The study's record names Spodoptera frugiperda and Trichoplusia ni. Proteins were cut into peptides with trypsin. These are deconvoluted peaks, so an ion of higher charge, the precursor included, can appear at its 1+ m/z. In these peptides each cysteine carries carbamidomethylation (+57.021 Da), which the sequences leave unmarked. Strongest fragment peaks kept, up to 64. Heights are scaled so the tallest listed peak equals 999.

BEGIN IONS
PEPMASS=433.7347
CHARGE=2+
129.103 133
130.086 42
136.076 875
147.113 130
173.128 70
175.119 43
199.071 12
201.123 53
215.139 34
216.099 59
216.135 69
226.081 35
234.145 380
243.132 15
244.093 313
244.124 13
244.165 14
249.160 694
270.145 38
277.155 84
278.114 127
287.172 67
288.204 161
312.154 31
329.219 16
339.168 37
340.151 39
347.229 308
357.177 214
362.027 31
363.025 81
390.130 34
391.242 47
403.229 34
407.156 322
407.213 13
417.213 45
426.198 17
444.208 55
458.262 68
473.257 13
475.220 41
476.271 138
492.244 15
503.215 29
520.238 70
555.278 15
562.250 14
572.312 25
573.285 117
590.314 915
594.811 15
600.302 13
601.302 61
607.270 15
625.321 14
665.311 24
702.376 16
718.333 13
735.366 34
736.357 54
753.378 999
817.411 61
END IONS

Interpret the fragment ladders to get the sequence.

The precursor appears at m/z 433.7347 with charge 2+; its neutral mass is 865.455 Da.

y series | from C-terminus | start H2O + H+ (19.018):
y1 147.113: +128.095 = K
y2 234.145: +87.032 = S
y3 347.229: +113.084 = L/I
y4 476.271: +129.042 = E
y5 590.314: +114.043 = N
y6 753.378: +163.064 = Y
The last y ion falls 113.08 short of MH+, which corresponds to L/I

b-ion ladder, read starting at the N-terminus, from a single proton (1.007):
b2 277.155: +276.148 = possibly L/I + Y (order not shown)
b4 520.238: +243.083 = possibly D + Q, or E + N, or G + W (order not shown)
MH+ minus water minus the last b ion: 328.21 = a stretch of undetermined residues

The match is LYNELSK (calculated mass 865.455 Da). Note that the steps do not separate L from I.

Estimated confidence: confident
Interpreted peaks: 129.103 is y1-H2O; 130.086 is y1-NH3; 136.076 is immonium Y; 147.113 is y1; 173.128 is internal LS-CO; 201.123 is internal LS; 215.139 is internal EL-CO; 216.099 is internal NE-CO; 216.135 is y2-H2O; 226.081 is internal NE-H2O; 234.145 is y2; 243.132 is internal EL; 244.093 is internal NE; 249.160 is a2; 277.155 is b2; 278.114 is internal YN; 329.219 is y3-H2O; 339.168 is internal NEL-H2O; 347.229 is y3; 357.177 is internal NEL; 407.156 is internal YNE; 444.208 is internal NELS; 458.262 is y4-H2O; 476.271 is y4; 492.244 is a4; 503.215 is b4-NH3; 520.238 is b4; 573.285 is y5-NH3; 590.314 is y5; 735.366 is y6-H2O; 736.357 is y6-NH3; 753.378 is y6